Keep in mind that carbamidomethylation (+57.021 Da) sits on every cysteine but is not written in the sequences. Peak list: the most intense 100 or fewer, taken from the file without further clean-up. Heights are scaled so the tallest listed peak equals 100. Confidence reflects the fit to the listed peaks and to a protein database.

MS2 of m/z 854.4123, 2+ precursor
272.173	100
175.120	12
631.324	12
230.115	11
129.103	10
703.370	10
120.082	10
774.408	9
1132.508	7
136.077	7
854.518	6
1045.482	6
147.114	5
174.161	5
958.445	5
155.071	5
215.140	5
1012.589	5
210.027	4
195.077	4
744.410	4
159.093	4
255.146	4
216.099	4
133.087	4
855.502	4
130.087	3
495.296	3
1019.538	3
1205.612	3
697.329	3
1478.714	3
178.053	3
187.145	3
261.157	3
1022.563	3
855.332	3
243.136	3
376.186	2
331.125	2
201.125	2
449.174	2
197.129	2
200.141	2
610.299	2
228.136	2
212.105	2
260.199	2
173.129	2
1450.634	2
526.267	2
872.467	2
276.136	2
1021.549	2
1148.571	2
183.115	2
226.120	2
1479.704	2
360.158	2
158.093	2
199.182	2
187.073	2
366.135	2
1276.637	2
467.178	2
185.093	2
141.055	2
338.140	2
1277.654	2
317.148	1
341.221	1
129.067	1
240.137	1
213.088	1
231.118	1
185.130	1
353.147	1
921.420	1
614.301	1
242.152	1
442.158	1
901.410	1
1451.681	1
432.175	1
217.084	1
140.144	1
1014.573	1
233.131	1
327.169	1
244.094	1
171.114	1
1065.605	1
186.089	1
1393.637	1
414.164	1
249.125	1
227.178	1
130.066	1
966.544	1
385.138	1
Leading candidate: TQSDAGEFQLPFDPR
Confidence: high
Not ruled out: none found
Formula: C75H110N20O26 | Calculated monoisotopic mass: 1706.7900 Da | Matched intensity: 49% | Bond coverage: 11 of 14 | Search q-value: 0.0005 | Protein: Protein-glutamine gamma-glutamyltransferase K (TGM1, P22735) | Position in protein: 226-240 | Species: Homo sapiens
Peaks accounted for: 120.082: immonium F, 129.067: internal-AG, 158.093: y1-NH3, 175.120: y1, 187.073: internal-DA, 212.105: b2-H2O, 213.088: b2-NH3, 216.099: internal-QS, 230.115: b2, 231.118: b2 isotope, 242.152: internal-QL, 244.094: internal-DAG, 255.146: y2-NH3, 272.173: y2, 276.136: internal-FQ, 317.148: b3, 331.125: internal-QSD, 360.158: internal-PFD, 414.164: b4-H2O, 432.175: b4, 614.301: y5-NH3, 631.324: y5, 744.410: y6, 872.467: y7, 1019.538: y8, 1148.571: y9, 1205.612: y10, 1276.637: y11, 1478.714: y13

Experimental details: Taxonomy: Homo sapiens. Sample details: strain: Jurkat clone E6-1; material: cells; medium: RPMI-1640 with 10% FBS. Digestion protease: trypsin. The instrument was Q Exactive. Fragments with a clear isotope pattern were recalculated as singly charged ions.